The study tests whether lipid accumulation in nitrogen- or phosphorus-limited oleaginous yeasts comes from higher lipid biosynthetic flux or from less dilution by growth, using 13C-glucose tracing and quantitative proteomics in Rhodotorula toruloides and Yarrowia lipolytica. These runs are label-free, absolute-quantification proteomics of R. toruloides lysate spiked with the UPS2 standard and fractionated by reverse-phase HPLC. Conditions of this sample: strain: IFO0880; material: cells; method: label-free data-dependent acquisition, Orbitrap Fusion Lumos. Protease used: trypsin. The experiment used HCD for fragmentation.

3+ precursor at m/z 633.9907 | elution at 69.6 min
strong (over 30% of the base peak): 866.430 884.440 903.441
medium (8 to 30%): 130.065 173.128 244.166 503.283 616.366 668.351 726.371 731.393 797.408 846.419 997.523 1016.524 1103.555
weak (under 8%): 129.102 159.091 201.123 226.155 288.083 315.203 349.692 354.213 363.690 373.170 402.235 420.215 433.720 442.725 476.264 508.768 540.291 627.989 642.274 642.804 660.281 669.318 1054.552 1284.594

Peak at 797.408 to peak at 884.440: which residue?
The gap comes to 87.032. The residue that fits is serine (S), residue mass 87.032.

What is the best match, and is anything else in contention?
KPQWWASLGDDITSAPK
Match confidence: secure, 99%
Next best: nothing close

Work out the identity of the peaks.
244.166 (y2+), 315.203 (y3+), 402.235 (y4+), 503.283 (y5+), 616.366 (y6+), 731.393 (y7+), 846.419 (y8+), 903.441 (y9+), 1016.524 (y10+), 508.768 (y10++), 1103.555 (y11+), 226.155 (b2+), 354.213 (b3+), 540.291 (b4+), 726.371 (b5+), 363.690 (b5++), 797.408 (b6+), 884.440 (b7+), 442.725 (b7++), 997.523 (b8+), 1054.552 (b9+), 1284.594 (b11+), 642.804 (b11++), 129.102 (y1-H2O+), 866.430 (b7-H2O+), 433.720 (b7-H2O++), 627.989 (parent-H2O+++), 173.128 (internal-SL-CO), 201.123 (internal-SL), 288.083 (internal-GDD), 373.170 (internal-SLGD), 669.318 (internal-PQWWA), 159.091 (imm(W))

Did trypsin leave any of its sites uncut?
The peptide contains none.

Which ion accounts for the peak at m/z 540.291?
m/z 540.291, ion b4+, the first 4 residues (KPQW), charge 1+.

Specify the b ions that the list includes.
b2, b3, b4, b5, b6, b7, b8, b9 and b11.